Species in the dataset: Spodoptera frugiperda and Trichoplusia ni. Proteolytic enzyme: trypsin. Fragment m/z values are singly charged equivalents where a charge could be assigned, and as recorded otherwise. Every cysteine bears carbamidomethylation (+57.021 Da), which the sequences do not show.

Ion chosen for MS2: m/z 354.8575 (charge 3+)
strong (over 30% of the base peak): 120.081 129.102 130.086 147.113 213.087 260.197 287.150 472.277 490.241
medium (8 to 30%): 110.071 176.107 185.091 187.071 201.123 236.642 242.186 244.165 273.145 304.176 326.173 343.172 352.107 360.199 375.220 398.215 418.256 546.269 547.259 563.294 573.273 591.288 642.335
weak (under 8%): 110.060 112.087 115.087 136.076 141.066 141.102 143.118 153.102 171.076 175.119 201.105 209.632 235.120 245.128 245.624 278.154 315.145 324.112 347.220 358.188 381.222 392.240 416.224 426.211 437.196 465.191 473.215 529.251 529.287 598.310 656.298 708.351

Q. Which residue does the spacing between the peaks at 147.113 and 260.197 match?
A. The spacing of 113.084 matches leucine or isoleucine (L/I), whose residue mass is 113.084.

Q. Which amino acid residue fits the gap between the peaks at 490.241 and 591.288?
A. The residue mass of threonine (T) is 101.048, which matches the gap of 101.047.

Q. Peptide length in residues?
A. The peptide has 9 residues.

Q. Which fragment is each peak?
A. 490.241 -> b4 | 260.197 -> y2 | 120.081 -> imm. F | 213.087 -> int(PD) | 147.113 -> y1 | 129.102 -> y1-H2O | 287.150 -> b2-NH3 | 130.086 -> y1-NH3 | 472.277 -> y4 | 304.176 -> b2 | 236.642 -> y4^2 | 343.172 -> int(RAD) | 563.294 -> a5 | 591.288 -> b5 | 326.173 -> int(PDI) | 185.091 -> int(PD-CO) | 242.186 -> y2-H2O | 187.071 -> int(AD) | 573.273 -> b5-H2O | 245.624 -> b4^2 | 347.220 -> a3 | 358.188 -> b3-NH3 | 473.215 -> b4-NH3 | 112.087 -> imm. R-NH3

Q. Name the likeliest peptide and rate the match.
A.
- FRADTPDIK - very strong

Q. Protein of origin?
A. Cytochrome c oxidase subunit 4 (LOC118277424, A0A2H1W2G2, Spodoptera frugiperda), residues 62 to 70.

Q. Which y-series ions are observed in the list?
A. y1, y2 and y4.